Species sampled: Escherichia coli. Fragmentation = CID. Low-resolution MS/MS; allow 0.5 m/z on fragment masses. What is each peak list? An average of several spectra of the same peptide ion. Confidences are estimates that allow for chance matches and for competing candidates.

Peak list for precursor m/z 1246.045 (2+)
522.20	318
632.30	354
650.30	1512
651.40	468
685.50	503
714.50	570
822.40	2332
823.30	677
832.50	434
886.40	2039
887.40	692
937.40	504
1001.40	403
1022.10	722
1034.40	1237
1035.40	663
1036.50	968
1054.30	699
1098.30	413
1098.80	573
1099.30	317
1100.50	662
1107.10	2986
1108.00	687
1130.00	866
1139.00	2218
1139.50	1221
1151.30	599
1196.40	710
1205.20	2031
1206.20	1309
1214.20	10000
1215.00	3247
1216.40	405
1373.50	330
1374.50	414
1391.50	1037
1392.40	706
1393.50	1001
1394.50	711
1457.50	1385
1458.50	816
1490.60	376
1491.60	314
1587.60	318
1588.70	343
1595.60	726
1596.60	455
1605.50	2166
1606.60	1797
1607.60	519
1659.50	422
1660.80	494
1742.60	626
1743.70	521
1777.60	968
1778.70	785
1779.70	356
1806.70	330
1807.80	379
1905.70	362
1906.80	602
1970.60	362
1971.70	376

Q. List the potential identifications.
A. VDGLHYFSDNKDVDGDQTYM[Oxidation]R (0.99)

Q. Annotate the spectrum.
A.
b5: 522.20
y7: 886.40
y7 isotope: 887.40
y8: 1001.40
b9: 1034.40
b9 isotope: 1035.40
y9: 1100.50
y19-H2O²⁺: 1130.00
y19²⁺: 1139.00
y20²⁺: 1196.40
b12-H2O: 1373.50
b12-NH3: 1374.50
b12: 1391.50
b12 isotope: 1392.40
y12: 1457.50
y12 isotope: 1458.50
b13: 1490.60
b13 isotope: 1491.60
b14-H2O: 1587.60
b14-NH3: 1588.70
b14: 1605.50
b14 isotope: 1606.60
y14: 1659.50
b16: 1777.60
b16 isotope: 1778.70
y15: 1806.70
y15 isotope: 1807.80
b17: 1905.70

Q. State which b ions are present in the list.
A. b5, b9, b12, b13, b14, b16 and b17.

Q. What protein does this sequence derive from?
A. Outer membrane porin C (ompC, P06996), residues 38 to 58.

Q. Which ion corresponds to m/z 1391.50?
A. The ion at m/z 1391.50 is b12, corresponding to the first 12 residues (VDGLHYFSDNKD), charge 1+.

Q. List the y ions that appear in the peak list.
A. y7, y8, y9, y12, y14, y15, y19 and y20.